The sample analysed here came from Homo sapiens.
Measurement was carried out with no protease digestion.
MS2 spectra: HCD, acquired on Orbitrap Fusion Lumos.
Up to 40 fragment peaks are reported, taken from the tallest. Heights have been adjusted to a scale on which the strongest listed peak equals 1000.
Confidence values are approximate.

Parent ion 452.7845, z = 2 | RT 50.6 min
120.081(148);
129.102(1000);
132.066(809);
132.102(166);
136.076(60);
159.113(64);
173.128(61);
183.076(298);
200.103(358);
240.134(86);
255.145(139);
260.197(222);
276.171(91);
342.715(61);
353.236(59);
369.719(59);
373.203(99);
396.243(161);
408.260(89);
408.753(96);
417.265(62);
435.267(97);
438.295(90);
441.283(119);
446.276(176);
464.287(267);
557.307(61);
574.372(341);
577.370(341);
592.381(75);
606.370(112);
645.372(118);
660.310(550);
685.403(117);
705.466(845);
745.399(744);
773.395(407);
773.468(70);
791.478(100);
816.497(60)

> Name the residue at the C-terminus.
That is leucine or isoleucine (L/I).

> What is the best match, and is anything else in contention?
AQKLGFKI
Confidence: 0.99

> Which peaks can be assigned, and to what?
- 705.466: y6+
- 200.103: b2+
- 577.370: y5+
- 183.076: b2-NH3+
- 464.287: y4+
- 260.197: y2+
- 446.276: y4-H2O+
- 132.102: y1+
- 120.081: immonium F
- 441.283: b4+
- 645.372: b6+
- 408.753: y7-NH3++
- 773.468: b7+
- 417.265: y7++
- 816.497: y7-NH3+
- 353.236: y6++

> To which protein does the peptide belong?
Zinc finger CCCH domain-containing protein 7A (ZC3H7A, Q8IWR0), residues 167 to 174.

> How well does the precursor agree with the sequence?
theoretical_mz=452.7844; error=+0.3 ppm.

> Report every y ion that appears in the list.
y1, y2, y4, y5, y6 and y7.